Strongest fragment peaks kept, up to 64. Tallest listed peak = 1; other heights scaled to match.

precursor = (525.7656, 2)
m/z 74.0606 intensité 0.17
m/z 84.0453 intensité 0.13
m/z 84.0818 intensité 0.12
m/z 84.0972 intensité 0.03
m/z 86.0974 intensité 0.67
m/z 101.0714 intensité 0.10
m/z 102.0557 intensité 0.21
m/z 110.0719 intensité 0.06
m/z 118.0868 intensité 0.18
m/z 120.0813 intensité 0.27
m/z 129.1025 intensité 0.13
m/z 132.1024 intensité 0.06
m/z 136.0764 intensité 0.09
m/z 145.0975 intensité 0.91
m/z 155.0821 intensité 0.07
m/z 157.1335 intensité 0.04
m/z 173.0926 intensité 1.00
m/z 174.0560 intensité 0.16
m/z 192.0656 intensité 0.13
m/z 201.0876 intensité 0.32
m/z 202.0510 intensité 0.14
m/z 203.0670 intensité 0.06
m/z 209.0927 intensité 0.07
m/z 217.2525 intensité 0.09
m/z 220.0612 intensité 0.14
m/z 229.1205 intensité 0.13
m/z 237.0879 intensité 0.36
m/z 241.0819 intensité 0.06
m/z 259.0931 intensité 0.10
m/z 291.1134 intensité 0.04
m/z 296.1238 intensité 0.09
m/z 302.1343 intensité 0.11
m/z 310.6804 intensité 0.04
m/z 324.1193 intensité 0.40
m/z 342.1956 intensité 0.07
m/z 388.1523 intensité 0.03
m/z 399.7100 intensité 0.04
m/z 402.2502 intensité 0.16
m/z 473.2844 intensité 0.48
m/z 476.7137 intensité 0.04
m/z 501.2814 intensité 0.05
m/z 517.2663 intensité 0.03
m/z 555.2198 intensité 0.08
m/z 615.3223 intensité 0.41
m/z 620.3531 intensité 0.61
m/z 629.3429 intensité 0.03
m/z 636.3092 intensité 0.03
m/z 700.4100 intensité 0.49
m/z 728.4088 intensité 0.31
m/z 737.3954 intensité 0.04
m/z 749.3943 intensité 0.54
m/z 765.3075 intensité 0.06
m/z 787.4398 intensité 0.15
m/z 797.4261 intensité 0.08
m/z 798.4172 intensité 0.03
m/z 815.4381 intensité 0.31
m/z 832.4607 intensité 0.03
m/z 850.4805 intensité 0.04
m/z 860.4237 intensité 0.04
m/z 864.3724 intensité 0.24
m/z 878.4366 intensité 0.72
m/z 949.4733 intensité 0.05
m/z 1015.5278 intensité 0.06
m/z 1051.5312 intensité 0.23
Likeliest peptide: TAEEFANRL [almost certain]
Modified residues: none
Elemental formula: C45H71N13O16
Calculated monoisotopic mass: 1049.5142 Da
Bonds covered: 7 of 8
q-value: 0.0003
Protein match: NADPH--cytochrome P450 reductase (POR, P16435)
Location: 90-98
Assigned peaks: 74.0606: a1, 84.0453: immonium E-H2O, 86.0974: immonium L/I, 102.0557: immonium E, 120.0813: immonium F, 132.1024: y1, 145.0975: a2, 155.0821: b2-H2O, 173.0926: b2, 201.0876: internal AE, 241.0819: internal EE-H2O, 259.0931: internal EE, 302.1343: b3, 310.6804: y5 2+, 402.2502: y3, 473.2844: y4, 620.3531: y5, 749.3943: y6, 860.4237: y7-H2O, 878.4366: y7, 949.4733: y8

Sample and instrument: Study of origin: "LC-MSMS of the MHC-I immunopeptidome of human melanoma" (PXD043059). Sample source (organism): Homo sapiens. Take into account that no protease digestion was applied to these peptides. Instrument used: orbitrap.